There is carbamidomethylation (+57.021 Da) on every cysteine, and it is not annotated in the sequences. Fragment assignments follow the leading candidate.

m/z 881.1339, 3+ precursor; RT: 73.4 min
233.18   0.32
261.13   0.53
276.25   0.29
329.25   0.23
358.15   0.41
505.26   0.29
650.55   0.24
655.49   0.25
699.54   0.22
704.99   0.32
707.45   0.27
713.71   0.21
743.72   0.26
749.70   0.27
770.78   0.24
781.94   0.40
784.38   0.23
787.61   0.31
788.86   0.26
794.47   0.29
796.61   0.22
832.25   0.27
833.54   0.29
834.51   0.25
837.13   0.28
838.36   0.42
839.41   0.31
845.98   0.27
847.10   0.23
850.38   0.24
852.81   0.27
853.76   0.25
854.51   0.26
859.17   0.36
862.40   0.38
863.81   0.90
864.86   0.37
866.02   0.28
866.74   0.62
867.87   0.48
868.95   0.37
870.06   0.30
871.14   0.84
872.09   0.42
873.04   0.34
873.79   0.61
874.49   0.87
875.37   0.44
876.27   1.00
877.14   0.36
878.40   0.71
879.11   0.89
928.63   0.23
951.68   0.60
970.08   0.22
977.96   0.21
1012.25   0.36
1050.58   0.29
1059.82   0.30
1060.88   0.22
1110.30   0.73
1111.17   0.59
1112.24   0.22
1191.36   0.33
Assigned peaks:
358.15,y3 +PNK
505.26,y4 +F
707.45,y6 +TT
838.36,y7 +M
951.68,y8 +L
1050.58,y9 +V
794.47,y22+++
796.61,b15++
845.98,b16++ +V
837.13,b16-H2O++
233.18,a2
261.13,y2 or b2
1191.36,y22++ or b22++
Possible identities:
  LFIVDARPAMAATSFVLMTTFPNK 90%
Chemical formula: C122H193N29O32S2 | Mass error: -0.3 ppm | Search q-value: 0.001 | Protein: NSFL1 cofactor p47 (Nsfl1c, Q9CZ44) | Organism: Mus musculus | Measured neutral mass: 2640.380 Da

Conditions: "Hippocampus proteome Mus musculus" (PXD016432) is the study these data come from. Origin (species): Mus musculus. For digestion, trypsin was used. Instrument = Orbitrap Fusion ETD; fragmentation = HCD. Fragment tolerance: 0.5 m/z.